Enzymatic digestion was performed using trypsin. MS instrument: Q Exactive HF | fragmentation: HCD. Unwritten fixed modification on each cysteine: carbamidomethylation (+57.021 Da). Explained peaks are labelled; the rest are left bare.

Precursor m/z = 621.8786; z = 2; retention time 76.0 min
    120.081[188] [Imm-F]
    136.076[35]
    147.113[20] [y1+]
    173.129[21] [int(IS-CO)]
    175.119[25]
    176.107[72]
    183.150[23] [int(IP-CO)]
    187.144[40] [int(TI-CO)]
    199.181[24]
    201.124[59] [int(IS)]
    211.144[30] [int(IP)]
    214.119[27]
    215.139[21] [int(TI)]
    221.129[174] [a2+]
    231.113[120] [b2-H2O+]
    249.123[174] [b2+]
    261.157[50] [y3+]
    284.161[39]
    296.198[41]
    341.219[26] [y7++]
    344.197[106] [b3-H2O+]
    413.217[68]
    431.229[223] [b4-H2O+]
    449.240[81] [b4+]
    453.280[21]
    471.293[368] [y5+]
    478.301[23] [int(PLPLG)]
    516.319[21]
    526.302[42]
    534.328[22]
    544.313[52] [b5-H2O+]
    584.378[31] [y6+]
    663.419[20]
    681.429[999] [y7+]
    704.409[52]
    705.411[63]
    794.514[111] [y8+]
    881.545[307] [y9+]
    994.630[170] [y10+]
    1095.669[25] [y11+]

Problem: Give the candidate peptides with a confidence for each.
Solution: {"FTISIPLPLGGK": "firm, 99%"}

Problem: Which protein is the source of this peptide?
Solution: Apolipoprotein Bb, tandem duplicate 1 (apobb.1, A0A8D3B725), residues 1247 to 1258 (shared; other genes: 1).